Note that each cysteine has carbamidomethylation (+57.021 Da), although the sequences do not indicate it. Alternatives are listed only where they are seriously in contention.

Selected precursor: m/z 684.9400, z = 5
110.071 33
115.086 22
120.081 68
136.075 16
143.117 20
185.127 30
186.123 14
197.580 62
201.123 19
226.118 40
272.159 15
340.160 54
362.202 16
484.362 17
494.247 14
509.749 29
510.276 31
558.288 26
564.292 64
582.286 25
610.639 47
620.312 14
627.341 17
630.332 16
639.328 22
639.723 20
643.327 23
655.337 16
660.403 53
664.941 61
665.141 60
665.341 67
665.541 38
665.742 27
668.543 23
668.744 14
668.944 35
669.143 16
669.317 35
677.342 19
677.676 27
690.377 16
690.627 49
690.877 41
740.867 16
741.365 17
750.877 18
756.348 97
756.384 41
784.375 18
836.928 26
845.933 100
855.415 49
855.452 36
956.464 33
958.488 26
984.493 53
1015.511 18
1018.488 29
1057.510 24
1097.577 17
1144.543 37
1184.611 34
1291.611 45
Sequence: LPHSAHPSGKPPSAPASAPQNVFSTTVSSGYNTK with an M+1 precursor [more likely than not, 70%] or LPHSAHPSGKPPSAPASAPQN[Deamidated]VFSTTVSSGYNTK [less likely, 20%]
From protein: Partitioning defective 3 homolog (PARD3, Q8TEW0)
Protein positions: 421-454
Organism: Homo sapiens
Marked peaks for the first candidate: 362.202 (y3 +NTK) | 582.286 (y5 +GY) | 669.317 (y6 +S) | 756.348 (y7 +S) | 855.415 (y8 +V) | 956.464 (y9 +T) | 1057.510 (y10 +T) | 1144.543 (y11 +S) | 1291.611 (y12 +F) | 643.327 (b6) | 845.933 (b18++) | 564.292 (b18+++) | 958.488 (b20++ +PQ) | 639.328 (b20+++) | 1015.511 (b21++ +N) | 677.342 (b21+++) | 836.928 (b18-H2O++) | 340.160 (int(PQN)) | 110.071 (imm H) | 120.081 (imm F) | 136.075 (imm Y) | 677.676 (b21+++ iso1)

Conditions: The sample derives from Homo sapiens. Digestion of the proteins employed trypsin. Spectra were acquired by HCD fragmentation.